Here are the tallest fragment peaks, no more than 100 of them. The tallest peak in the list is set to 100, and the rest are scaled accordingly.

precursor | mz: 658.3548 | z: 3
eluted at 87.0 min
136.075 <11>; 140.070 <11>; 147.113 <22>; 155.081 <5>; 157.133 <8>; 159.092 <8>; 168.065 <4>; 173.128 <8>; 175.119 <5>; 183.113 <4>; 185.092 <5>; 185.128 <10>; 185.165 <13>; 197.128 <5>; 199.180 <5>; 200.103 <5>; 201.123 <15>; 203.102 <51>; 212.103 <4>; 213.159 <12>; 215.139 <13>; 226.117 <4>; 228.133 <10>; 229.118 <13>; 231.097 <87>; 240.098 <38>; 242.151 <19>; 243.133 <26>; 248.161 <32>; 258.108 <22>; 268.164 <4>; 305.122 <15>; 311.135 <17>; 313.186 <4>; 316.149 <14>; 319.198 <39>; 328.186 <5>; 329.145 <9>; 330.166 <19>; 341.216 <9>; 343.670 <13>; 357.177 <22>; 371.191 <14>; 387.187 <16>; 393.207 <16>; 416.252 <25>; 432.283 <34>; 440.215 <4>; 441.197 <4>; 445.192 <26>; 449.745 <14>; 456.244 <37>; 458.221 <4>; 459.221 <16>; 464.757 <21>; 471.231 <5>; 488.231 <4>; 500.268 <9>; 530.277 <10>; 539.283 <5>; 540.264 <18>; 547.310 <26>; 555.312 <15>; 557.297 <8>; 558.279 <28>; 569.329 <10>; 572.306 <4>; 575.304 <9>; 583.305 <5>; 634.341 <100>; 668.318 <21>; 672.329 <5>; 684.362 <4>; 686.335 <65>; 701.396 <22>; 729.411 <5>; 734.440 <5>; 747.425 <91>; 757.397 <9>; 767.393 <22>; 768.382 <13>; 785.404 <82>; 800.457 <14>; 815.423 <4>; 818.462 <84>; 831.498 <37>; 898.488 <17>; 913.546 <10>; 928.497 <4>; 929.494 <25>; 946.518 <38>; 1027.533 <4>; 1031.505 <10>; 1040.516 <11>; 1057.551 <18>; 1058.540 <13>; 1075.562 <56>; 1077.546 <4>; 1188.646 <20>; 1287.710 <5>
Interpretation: TEVDLQVIEQALSDIATK (99%)
Monoisotopic mass: 1972.0365 Da
Mass error: +3.1 ppm
Bond coverage: 16 of 17
Precursor neutral mass: 1972.043 Da
Explained peaks: 147.11 (y1 +K), 248.16 (y2 +T), 319.20 (y3 +A), 432.28 (y4 +I), 547.31 (y5 +D), 634.34 (y6 +S), 747.43 (y7 +L), 818.46 (y8 +A), 946.52 (y9 +Q), 1075.56 (y10 +E), 1188.65 (y11 +I), 1287.71 (y12 +V), 231.10 (b2 +TE), 330.17 (b3 +V), 445.19 (b4 +D), 558.28 (b5 +L), 686.34 (b6 +Q), 785.40 (b7 +V), 898.49 (b8 +I), 1027.53 (b9 +E), 530.28 (y5-NH3), 729.41 (y7-H2O), 800.46 (y8-H2O), 929.49 (y9-NH3), 464.76 (y9-H2O 2+), 1057.55 (y10-H2O), 1058.54 (y10-NH3), 540.26 (b5-H2O), 767.39 (b7-H2O), 768.38 (b7-NH3), 203.10 (a2), 157.13 (AL-CO internal), 173.13 (LS-CO internal), 183.11 (LS-H2O internal), 185.13 (AL internal), 185.17 (VI-CO internal), 200.10 (QA internal), 201.12 (LS internal), 213.16 (VI internal), 215.14 (IE-CO internal), 228.13 (QV internal), 229.12 (EV internal), 240.10 (EQ-H2O internal), 242.15 (LQ internal), 243.13 (IE internal), 258.11 (EQ internal), 311.14 (EQA-H2O internal), 313.19 (QAL internal), 316.15 (LSD internal), 328.19 (VDL internal), 329.15 (EQA internal), 341.22 (LQV internal), 357.18 (DLQ internal), 371.19 (IEQ internal), 387.19 (ALSD internal), 456.24 (VDLQ internal)

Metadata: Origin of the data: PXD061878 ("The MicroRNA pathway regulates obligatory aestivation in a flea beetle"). Species sampled: Psylliodes chrysocephalus. Conditions of this sample: material: whole body, adult females (pool of 4). The proteins underwent trypsin digestion. MS2 spectra: HCD, acquired on Q Exactive.